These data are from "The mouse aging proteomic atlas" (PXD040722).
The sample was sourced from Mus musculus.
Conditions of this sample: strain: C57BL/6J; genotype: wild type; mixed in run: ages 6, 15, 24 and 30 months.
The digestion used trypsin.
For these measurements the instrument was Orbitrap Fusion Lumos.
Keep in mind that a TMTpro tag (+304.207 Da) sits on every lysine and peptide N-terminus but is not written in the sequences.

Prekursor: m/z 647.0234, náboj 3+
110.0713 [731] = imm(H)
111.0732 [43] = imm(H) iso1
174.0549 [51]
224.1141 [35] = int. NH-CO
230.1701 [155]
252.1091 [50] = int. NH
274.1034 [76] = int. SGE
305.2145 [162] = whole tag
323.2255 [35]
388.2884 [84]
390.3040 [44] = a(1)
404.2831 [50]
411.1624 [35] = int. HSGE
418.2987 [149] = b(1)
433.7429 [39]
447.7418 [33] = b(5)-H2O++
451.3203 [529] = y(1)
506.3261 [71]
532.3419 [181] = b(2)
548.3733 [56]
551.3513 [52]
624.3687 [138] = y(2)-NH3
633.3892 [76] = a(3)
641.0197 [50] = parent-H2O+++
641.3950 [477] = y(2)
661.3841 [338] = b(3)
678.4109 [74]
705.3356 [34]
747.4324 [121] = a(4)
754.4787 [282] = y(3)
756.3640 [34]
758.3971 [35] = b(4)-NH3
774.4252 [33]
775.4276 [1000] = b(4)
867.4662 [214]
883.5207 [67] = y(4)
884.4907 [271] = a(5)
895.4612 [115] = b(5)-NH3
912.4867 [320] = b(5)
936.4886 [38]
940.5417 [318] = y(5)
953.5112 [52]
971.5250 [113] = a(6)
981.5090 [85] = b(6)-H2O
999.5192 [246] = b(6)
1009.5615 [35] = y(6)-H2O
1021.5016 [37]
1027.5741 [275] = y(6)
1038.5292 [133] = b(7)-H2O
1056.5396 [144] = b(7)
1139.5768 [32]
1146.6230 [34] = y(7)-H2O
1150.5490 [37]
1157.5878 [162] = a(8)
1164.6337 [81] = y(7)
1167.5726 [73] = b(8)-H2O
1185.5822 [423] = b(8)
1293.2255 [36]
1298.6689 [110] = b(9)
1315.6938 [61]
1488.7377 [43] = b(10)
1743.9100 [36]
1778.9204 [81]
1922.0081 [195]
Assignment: LNENHSGELW[+3.9949]K 90%
Calculated monoisotopic mass: 1938.0456 Da; Share of listed intensity explained: 83%; Cleavages seen: 10 of 10; Protein: Scaffold protein ILK (Ilk, O55222); Location: 199-209; Species: Mus musculus; Order not shown by the fragments: none